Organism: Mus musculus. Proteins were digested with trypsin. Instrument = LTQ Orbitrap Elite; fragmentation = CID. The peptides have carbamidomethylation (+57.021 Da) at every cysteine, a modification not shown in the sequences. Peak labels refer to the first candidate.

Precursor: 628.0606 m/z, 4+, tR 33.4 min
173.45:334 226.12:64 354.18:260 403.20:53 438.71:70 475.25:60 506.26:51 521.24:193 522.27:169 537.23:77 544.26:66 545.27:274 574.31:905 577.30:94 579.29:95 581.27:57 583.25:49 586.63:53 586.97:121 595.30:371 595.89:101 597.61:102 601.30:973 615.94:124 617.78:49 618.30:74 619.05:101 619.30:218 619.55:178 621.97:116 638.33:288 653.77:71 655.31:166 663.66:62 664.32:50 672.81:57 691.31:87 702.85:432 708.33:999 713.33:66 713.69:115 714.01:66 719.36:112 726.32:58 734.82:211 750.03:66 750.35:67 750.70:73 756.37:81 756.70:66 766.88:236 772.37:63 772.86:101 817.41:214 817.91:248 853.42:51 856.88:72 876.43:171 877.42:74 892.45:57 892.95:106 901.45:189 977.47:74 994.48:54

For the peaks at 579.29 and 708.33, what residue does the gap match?
Delta = 129.04; match: glutamate (E) (residue mass 129.04).

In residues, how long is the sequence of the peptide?
Its length is 23 residues.

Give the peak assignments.
475.25 y8++
574.31 y10++ +PT
638.33 y11++ +Q
702.85 y12++ +E
766.88 y13++ +Q
817.41 y14++ +T
545.27 y14+++
901.45 y16++ +PA
601.30 y16+++
994.48 y18++ +GE
719.36 y20+++ +PA
226.12 b2+ +PQ
354.18 b3+ +Q
522.27 b5+ +PA
579.29 b6+ +G
708.33 b7+ +E
876.43 b9+ +PA
977.47 b10+ +T
892.45 y16-H2O++
892.95 y16-NH3++
691.31 b7-NH3+
655.31 PATQEQ internal
817.91 y14++ isotope

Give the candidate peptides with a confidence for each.
  PQQPAGEPATQEQPTPESRHPAR (prob. 0.99)

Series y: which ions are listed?
y8, y10, y11, y12, y13, y14, y16, y18 and y20.

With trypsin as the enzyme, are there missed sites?
No cut occurred after R19, so the count is 1.